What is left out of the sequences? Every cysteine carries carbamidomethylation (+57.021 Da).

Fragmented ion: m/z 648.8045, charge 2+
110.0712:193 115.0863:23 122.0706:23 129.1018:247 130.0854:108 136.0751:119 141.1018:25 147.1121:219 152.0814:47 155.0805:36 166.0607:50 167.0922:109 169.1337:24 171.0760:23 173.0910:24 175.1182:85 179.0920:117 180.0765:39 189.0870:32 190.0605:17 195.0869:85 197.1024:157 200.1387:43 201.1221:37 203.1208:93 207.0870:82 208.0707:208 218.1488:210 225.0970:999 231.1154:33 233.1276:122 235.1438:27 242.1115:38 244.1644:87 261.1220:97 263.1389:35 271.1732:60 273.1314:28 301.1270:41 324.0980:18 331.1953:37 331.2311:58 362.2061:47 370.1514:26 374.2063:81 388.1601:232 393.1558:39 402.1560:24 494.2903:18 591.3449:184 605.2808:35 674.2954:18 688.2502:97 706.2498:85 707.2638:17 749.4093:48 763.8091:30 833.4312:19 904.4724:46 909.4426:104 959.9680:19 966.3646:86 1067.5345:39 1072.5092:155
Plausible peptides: {"SHYCGTPYLAK": "99%"}
Modified residues: only the fixed ones | Formula: C58H85N15O17S | Error: -1.9 ppm | Intensity explained: 71% | Protein match: Vacuolar protein sorting-associated protein 1 (DASC09_013730, A0AAV5QIS5) | Order not fixed by the main ion series: G5-T6
What each peak is: 225.0970 -> b2+, 129.1018 -> y1-H2O+, 388.1601 -> b3+, 147.1121 -> y1+, 218.1488 -> y2+, 110.0712 -> immonium H, 591.3449 -> y5+, 197.1024 -> a2+, 1072.5092 -> y9+, 233.1276 -> int. PY-CO, 136.0751 -> immonium Y, 130.0854 -> y1-NH3+, 909.4426 -> y8+, 261.1220 -> int. PY, 688.2502 -> b6-H2O+, 966.3646 -> b8+, 706.2498 -> b6+, 207.0870 -> b2-H2O+, 374.2063 -> int. PYL, 331.2311 -> y3+, 749.4093 -> y7+, 200.1387 -> y2-H2O+, 301.1270 -> int. HY, 393.1558 -> b7-H2O++, 201.1221 -> y2-NH3+, 605.2808 -> y10++, 273.1314 -> int. HY-CO, 370.1514 -> b3-H2O+, 402.1560 -> b7++, 494.2903 -> y4+, 324.0980 -> int. YC

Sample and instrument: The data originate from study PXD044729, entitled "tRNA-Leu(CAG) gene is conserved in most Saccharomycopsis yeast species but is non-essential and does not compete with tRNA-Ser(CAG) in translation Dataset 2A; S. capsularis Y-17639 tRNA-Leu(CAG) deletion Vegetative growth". The analysed material came from Saccharomycopsis capsularis. Conditions of this sample: strain: NRRL Y-17639; genotype: tRNA-Leu(CAG) deletion; material: cells; medium: YPD agar; time: 3 days vegetative growth. Enzyme used for proteolysis: trypsin. MS/MS acquired on Q Exactive. These are deconvoluted peaks, so an ion of higher charge, the precursor included, can appear at its 1+ m/z.